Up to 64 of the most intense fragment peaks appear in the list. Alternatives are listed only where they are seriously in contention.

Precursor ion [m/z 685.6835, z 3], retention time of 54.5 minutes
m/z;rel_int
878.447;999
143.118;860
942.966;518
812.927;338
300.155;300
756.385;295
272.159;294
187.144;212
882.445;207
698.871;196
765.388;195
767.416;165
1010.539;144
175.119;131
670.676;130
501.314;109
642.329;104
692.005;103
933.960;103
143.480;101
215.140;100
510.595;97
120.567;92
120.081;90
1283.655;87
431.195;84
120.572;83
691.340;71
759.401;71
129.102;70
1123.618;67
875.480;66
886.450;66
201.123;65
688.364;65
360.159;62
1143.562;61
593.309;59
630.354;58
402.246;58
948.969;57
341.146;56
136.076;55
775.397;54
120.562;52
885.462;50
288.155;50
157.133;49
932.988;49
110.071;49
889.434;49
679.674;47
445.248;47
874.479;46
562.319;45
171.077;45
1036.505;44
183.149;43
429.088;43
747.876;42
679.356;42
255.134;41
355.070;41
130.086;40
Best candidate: (cam)-IEMLDLC(cam)LKDHEVNIR
Estimated confidence: moderate
Also possible: IE(cam)MLDLC(cam)LKDHEVNIR (very weak)
Same sequence; the site is what is uncertain.
Protein: Condensin complex subunit capg-1 (capg-1, G5EFJ4); Organism: Caenorhabditis elegans; Precursor neutral mass: 2054.029 Da
Ion assignments for the first candidate:
m/z 110.071: immonium H
m/z 143.118: a1
m/z 175.119: y1
m/z 272.159: a2
m/z 300.155: b2
m/z 360.159: internal-MLD
m/z 402.246: y3
m/z 431.195: b3
m/z 501.314: y4
m/z 562.319: y9++
m/z 630.354: y5
m/z 642.329: y10++
m/z 679.674: precursor-H2O+++
m/z 698.871: y11++
m/z 747.876: y12-NH3++
m/z 756.385: y12++
m/z 767.416: y6
m/z 812.927: y13++
m/z 878.447: y14++
m/z 882.445: y7
m/z 933.960: y15-H2O++
m/z 942.966: y15++
m/z 1010.539: y8
m/z 1123.618: y9
m/z 1283.655: y10

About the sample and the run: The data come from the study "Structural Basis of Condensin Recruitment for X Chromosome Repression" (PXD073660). This sample is of Caenorhabditis elegans origin. Recombinant proteins cross-linked with 0.5 mM BS3, cross-linked bands excised from SDS-PAGE, in-gel trypsin digest; Vanquish Neo with 50 cm µPAC Neo column, 60 min gradient; Orbitrap Ascend DDA, stepped HCD. Sample conditions: treatment: BS3 cross-linking; dose: 0.5 mM BS3; extract: in-gel trypsin digest of cross-linked bands. Peptides were generated by digestion with trypsin. Recorded on Orbitrap Ascend.